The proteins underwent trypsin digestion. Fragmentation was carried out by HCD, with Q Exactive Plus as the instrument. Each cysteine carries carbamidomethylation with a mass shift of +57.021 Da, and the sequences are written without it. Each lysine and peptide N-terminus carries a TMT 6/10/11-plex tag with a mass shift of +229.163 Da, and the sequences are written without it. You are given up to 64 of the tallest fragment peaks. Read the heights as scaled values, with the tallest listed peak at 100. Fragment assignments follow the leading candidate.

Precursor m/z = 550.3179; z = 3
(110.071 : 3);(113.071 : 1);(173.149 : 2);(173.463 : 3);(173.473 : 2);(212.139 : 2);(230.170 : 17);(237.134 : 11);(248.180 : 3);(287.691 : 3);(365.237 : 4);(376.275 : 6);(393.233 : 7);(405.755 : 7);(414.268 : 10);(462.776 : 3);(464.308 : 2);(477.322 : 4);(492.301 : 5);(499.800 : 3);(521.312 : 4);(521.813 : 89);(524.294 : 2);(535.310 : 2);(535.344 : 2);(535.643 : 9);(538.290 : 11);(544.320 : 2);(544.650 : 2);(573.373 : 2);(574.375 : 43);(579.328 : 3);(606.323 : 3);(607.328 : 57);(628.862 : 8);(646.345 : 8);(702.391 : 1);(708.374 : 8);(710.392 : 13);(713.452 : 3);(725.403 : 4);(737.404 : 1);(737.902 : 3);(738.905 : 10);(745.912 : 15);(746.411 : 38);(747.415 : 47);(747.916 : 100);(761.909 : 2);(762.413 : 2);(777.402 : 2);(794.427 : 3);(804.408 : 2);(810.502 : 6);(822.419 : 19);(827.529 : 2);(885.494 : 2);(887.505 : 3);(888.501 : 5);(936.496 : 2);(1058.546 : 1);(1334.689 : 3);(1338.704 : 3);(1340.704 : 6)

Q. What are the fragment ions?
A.
376.275: y1 +K
477.322: y2 +T
574.375: y3 +P
287.691: y3 2+
827.529: y5 +PR
414.268: y5 2+
521.813: y7 2+ +TN
579.328: y8 2+ +D
628.862: y9 2+ +V
393.233: b1 +Y
492.301: b2 +V
607.328: b3 +D
708.374: b4 +T
822.419: b5 +N
538.290: b7 2+ +PR
713.452: y4-NH3
810.502: y5-NH3
405.755: y5-NH3 2+
462.776: y6-NH3 2+
804.408: b5-H2O
1058.546: b7-NH3
365.237: a1
464.308: a2
794.427: a5
544.320: precursor-H2O 3+
230.170: intact tag
544.650: precursor-H2O 3+ 13C

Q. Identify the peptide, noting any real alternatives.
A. YVDTNPRPTK
How sure: 0.99
Alternative assignments: none

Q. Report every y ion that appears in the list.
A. y1, y2, y3, y5, y7, y8 and y9.

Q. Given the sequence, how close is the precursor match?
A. Theory gives m/z 550.3189; the error is then -1.9 ppm.

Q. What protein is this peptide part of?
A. NDT80 domain-containing protein (CTHT_0065380, G0SG81, Chaetomium thermophilum), residues 521 to 530.